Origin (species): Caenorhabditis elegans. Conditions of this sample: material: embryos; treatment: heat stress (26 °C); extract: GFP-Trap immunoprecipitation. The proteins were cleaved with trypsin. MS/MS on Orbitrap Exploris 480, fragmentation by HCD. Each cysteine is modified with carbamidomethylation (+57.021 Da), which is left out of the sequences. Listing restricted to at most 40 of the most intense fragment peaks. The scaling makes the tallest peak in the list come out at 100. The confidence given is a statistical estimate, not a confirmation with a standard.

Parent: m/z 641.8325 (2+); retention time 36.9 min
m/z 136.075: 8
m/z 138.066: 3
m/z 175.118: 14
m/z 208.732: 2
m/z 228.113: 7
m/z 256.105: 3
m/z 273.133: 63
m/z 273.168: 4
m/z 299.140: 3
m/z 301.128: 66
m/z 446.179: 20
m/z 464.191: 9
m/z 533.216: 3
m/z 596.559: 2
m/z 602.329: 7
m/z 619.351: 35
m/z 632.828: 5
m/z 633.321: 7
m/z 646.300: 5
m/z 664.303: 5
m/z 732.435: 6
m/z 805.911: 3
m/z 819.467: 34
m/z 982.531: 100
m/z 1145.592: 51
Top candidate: HYYSIPIAYR (0.99)
PTMs: none
Theoretical neutral mass: 1281.6506 Da
Precursor error: -0.1 ppm
Intensity explained: 94%
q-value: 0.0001
Protein match: 26S proteasome non-ATPase regulatory subunit 14 (rpn-11, O76577)
Species: Caenorhabditis elegans
Stretches of unproven order: P6-Y9
Fragment annotation: 136.075 -> imm. Y | 175.118 -> y1 | 273.133 -> a2 | 301.128 -> b2 | 446.179 -> b3-H2O | 464.191 -> b3 | 533.216 -> b4-H2O | 602.329 -> y5-NH3 | 619.351 -> y5 | 632.828 -> prec-H2O^2 | 633.321 -> prec-NH3^2 | 646.300 -> b5-H2O | 664.303 -> b5 | 732.435 -> y6 | 819.467 -> y7 | 982.531 -> y8 | 1145.592 -> y9